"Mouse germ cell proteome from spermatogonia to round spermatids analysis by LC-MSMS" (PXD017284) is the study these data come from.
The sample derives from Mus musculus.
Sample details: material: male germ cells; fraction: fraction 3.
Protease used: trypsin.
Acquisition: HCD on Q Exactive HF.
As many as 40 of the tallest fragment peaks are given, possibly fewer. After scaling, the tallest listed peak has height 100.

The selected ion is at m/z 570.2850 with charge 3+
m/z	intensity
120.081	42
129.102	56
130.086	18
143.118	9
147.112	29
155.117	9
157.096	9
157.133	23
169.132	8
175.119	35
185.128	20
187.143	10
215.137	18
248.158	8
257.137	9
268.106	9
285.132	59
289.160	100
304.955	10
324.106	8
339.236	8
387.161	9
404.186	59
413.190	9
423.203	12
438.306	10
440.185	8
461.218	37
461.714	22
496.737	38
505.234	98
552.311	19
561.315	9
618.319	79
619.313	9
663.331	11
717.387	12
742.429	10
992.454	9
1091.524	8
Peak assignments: 120.081 [F immonium], 175.119 [y1], 187.143 [int(IT-CO)], 215.137 [int(IT)], 257.137 [a2], 285.132 [b2], 289.160 [y3], 387.161 [y4-NH3], 404.186 [y4], 413.190 [b3], 461.218 [b8^2], 496.737 [b9^2], 505.234 [y5], 618.319 [y6], 663.331 [b5], 717.387 [y7], 992.454 [b9], 1091.524 [b10]
Call: FHQLHGSNAVITN[+0.9840]GGR (confident, 99%)
PTMs: deamidation on N13
Explained intensity: 67%
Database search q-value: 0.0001
From protein: Neuralized-like protein 4 (Neurl4, Q5NCX5)
Protein's organism: Mus musculus
Precursor neutral mass: 1707.833 Da
Residues the ladder does not order: F1-H2, L4-H5, G6-N8